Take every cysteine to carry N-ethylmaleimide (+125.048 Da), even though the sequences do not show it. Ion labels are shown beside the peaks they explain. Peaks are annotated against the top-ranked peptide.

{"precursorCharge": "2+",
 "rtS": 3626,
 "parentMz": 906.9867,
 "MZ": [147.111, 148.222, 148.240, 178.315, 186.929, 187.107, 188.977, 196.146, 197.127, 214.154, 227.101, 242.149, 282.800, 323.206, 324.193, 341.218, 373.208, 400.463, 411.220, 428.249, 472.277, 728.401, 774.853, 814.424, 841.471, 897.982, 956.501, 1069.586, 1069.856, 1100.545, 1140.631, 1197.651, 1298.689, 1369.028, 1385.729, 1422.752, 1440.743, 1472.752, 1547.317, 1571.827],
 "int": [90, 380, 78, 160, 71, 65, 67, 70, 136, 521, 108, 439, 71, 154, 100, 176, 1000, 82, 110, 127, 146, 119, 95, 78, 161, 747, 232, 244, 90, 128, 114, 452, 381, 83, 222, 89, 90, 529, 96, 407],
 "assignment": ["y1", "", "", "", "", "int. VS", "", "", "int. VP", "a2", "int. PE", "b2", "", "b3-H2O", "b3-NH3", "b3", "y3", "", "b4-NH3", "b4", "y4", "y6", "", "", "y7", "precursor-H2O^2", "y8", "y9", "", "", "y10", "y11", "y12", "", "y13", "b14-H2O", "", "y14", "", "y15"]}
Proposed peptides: {"QIVSSTGALDLQQVPEK": "very high, 99%"}
Modifications: none; Chemical formula: C78H133N21O28; Precursor error: -2.2 ppm; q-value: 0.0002; Residues the ladder does not order: Q1-I2, P15-E16

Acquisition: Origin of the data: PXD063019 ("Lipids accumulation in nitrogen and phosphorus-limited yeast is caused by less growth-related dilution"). Species in the dataset: Yarrowia lipolytica and Rhodotorula toruloides. The sample: strain: IFO0880; material: cells; method: label-free data-dependent acquisition, Orbitrap Fusion Lumos. The proteins were cleaved with trypsin. Note that fragmentation was by HCD.